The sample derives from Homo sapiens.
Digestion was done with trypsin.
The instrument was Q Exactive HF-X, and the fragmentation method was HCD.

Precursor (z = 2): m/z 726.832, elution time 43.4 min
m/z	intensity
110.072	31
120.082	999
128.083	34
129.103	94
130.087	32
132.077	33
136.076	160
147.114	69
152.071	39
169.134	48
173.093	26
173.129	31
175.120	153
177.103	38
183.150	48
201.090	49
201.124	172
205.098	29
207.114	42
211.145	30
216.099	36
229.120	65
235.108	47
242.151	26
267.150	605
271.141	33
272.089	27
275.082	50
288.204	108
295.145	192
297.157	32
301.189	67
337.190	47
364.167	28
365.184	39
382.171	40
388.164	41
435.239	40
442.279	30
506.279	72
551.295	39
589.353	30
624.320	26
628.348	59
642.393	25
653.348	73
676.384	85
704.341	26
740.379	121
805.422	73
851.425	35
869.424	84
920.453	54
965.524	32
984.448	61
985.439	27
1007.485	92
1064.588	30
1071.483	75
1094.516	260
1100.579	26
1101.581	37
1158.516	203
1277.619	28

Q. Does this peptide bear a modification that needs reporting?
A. Yes. To be listed: oxidation on M10.

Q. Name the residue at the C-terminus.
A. It is arginine (R).

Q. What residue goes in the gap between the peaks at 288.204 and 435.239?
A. Gap: 147.035 | Match: methionine (M) with oxidation | Residue mass: 147.035

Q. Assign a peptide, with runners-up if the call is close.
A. FFSSDESFAM[+15.9949]IR, 99%

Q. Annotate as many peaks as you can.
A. 120.082 -> imm F, 175.120 -> y_1, 207.114 -> int FS-CO, 235.108 -> int FS, 267.150 -> a_2, 288.204 -> y_2, 295.145 -> b_2, 364.167 -> b_3-H2O, 435.239 -> y_3, 442.279 -> y_4-CH4SO, 506.279 -> y_4, 653.348 -> y_5, 676.384 -> y_6-CH4SO, 740.379 -> y_6, 805.422 -> y_7-CH4SO, 869.424 -> y_7, 920.453 -> y_8-CH4SO, 984.448 -> y_8, 1007.485 -> y_9-CH4SO, 1071.483 -> y_9, 1094.516 -> y_10-CH4SO, 1158.516 -> y_10

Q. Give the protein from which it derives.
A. Succinyl-CoA:3-ketoacid coenzyme A transferase 1, mitochondrial (OXCT1, P55809), residues 379 to 390.